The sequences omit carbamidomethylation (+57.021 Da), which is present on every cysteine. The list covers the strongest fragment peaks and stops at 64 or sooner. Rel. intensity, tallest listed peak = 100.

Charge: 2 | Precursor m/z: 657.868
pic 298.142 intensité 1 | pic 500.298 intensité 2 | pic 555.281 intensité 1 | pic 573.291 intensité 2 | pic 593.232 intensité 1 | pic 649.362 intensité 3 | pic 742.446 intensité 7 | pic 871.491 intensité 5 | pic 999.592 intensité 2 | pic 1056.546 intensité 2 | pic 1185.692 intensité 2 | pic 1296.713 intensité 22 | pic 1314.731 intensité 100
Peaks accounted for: {"742.45": "y7", "871.49": "y8 +E", "999.59": "y9 +K", "500.30": "y9²⁺", "1185.69": "y11 +SV", "573.29": "b5", "298.14": "b3-H2O", "555.28": "b5-H2O", "649.36": "p-NH3²⁺", "1314.73": "p"}
Suggested sequence: ESVKEPVQTGLK
Confidence: 0.90
Mods: none
Molecular formula: C57H99N15O20
Monoisotopic mass: 1313.7191 Da
Intensity explained: 84%
Bonds covered: 4 of 11
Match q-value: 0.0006
Organism: Phytophthora nicotianae
Precursor neutral mass: 1313.721 Da
Order not fixed by the main ion series: S2-V3, P6-K12

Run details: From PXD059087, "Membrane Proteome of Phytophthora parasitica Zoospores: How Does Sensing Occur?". The sample under study is from Phytophthora nicotianae. Sample conditions: material: zoospore flagella membrane fraction; time: zoospore stage; medium: V8 liquid medium, then 2% water agar for 7 days, zoospores released in water; extract: membrane-enriched (Mem-PER), SDS-PAGE gel band in-gel tryptic digest. enzyme=trypsin. Instrument | timsTOF Pro.